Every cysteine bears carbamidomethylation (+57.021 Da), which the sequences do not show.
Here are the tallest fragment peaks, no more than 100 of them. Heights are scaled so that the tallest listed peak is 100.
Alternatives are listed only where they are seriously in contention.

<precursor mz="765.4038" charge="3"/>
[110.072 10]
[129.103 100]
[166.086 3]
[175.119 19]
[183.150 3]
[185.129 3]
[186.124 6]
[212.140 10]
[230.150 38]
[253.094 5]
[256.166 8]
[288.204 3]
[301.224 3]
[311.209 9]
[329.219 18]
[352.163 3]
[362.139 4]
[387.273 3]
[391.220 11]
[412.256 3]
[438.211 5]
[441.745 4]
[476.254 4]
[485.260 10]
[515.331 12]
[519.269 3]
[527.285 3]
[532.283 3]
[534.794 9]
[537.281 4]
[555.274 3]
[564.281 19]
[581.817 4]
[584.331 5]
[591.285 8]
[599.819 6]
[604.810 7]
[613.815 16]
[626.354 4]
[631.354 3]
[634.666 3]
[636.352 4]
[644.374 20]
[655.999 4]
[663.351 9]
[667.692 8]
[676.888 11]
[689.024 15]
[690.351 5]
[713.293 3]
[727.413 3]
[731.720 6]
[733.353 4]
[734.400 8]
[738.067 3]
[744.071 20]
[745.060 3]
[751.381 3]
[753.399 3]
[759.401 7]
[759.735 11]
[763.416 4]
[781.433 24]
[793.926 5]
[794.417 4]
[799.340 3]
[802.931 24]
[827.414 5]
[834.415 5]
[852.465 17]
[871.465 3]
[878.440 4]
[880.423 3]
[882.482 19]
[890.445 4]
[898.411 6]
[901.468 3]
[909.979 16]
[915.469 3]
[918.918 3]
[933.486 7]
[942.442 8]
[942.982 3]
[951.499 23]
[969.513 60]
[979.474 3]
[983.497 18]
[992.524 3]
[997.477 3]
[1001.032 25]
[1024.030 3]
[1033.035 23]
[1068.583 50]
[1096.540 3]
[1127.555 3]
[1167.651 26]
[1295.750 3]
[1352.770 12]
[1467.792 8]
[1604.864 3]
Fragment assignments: 175.119 (y1 +R) | 288.204 (y2 +L) | 387.273 (y3 +V) | 515.331 (y4 +Q) | 644.374 (y5 +E) | 781.433 (y6 +H) | 391.220 (y6^2) | 882.482 (y7 +T) | 441.745 (y7^2) | 969.513 (y8 +S) | 485.260 (y8^2) | 1068.583 (y9 +V) | 534.794 (y9^2) | 1167.651 (y10 +V) | 584.331 (y10^2) | 1295.750 (y11 +K) | 1352.770 (y12 +G) | 676.888 (y12^2) | 1467.792 (y13 +D) | 734.400 (y13^2) | 1604.864 (y14 +H) | 802.931 (y14^2) | 852.465 (y15^2 +V) | 909.979 (y16^2 +D) | 983.497 (y17^2 +M(ox)) | 655.999 (y17^3) | 1033.035 (y18^2 +V) | 689.024 (y18^3) | 731.720 (y19^3 +K) | 230.150 (b2 +TK) | 329.219 (b3 +V) | 476.254 (b4 +M(ox)) | 591.285 (b5 +D) | 690.351 (b6 +V) | 827.414 (b7 +H) | 942.442 (b8 +D) | 1127.555 (b10 +GK) | 564.281 (b10^2) | 613.815 (b11^2 +V) | 663.351 (b12^2 +V) | 890.445 (b16^2) | 763.416 (y6-18) | 951.499 (y8-18) | 793.926 (y14-18^2) | 794.417 (y14-17^2) | 901.468 (y16-17^2) | 1001.032 (y18-64^2) | 1024.030 (y18-18^2) | 212.140 (b2-18) | 311.209 (b3-18) | 412.256 (b4-64) | 527.285 (b5-64) | 626.354 (b6-64) | 878.440 (b8-64) | 555.274 (b10-18^2) | 604.810 (b11-18^2) | 301.224 (a3) | 744.071 (precursor-64^3) | 759.401 (precursor-18^3) | 759.735 (precursor-17^3) | 186.124 (int. GK) | 253.094 (int. HD) | 352.163 (int. DVH) | 362.139 (int. VM(ox)D) | 438.211 (int. HDGK) | 110.072 (Imm-H)
Leading candidate: TKVM(ox)DVHDGKVVSTHEQVLR
Confidence in the match: very strong
PTMs: oxidation on M4; Intensity explained: 77%; Cleavages seen: 19 of 19; Taxon: Homo sapiens; Order not fixed by the main ion series: none

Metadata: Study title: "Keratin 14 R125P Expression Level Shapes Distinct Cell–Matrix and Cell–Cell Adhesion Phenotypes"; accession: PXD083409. Species of origin: Homo sapiens. For digestion, trypsin was used. Data acquired on Q Exactive HF.